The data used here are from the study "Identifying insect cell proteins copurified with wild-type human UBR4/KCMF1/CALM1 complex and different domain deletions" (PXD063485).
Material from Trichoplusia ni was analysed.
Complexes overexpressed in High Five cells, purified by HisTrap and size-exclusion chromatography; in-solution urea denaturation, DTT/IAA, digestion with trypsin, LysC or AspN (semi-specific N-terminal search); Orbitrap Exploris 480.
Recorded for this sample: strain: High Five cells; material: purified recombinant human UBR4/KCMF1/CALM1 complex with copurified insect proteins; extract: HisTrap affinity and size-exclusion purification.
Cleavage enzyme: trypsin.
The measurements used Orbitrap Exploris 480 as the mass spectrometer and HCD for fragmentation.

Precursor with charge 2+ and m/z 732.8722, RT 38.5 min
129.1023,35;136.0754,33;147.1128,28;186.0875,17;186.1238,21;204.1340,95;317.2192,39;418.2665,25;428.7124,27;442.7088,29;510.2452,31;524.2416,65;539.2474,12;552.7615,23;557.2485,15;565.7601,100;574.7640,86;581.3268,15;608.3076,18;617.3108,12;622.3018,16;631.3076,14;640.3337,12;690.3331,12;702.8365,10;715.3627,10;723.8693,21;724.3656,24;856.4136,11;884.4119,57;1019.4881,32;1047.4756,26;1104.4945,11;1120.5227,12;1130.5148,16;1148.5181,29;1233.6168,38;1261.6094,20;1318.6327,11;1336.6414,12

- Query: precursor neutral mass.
  The value is 1463.730 Da, the product of (m/z − 1.00728) and 2.

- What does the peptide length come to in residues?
  13 amino acid residues.

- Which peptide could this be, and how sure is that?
  ANNYARGHYTIGK [99%]

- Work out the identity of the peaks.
  - 147.11: y1
- 204.13: y2
- 317.22: y3
- 418.27: y4
- 581.33: y5
- 640.33: y11^2+
- 186.09: b2
- 690.33: b6
- 884.41: b8
- 442.71: b8^2+
- 1047.48: b9
- 524.24: b9^2+
- 1148.52: b10
- 574.76: b10^2+
- 1261.61: b11
- 631.31: b11^2+
- 1318.63: b12
- 129.10: y1-H2O
- 186.12: y2-H2O
- 1130.51: b10-H2O
- 565.76: b10-H2O^2+
- 622.30: b11-H2O^2+
- 856.41: a8
- 1019.49: a9
- 1120.52: a10
- 1233.62: a11
- 723.87: prec-H2O^2+
- 136.08: imm. Y
- 724.37: prec-H2O^2+ 13C

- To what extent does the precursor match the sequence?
  m/z (calc) = 732.8708; error = +2.0 ppm.

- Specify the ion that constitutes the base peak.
  Ion b10-H2O^2+ is the peak at m/z 565.7601: the first 10 residues (ANNYARGHYT), charge 2+ after loss of water.

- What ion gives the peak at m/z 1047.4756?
  The ion b9 accounts for m/z 1047.4756: the first 9 residues (ANNYARGHY), charge 1+.

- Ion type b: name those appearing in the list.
  b2, b6, b8, b9, b10, b11 and b12.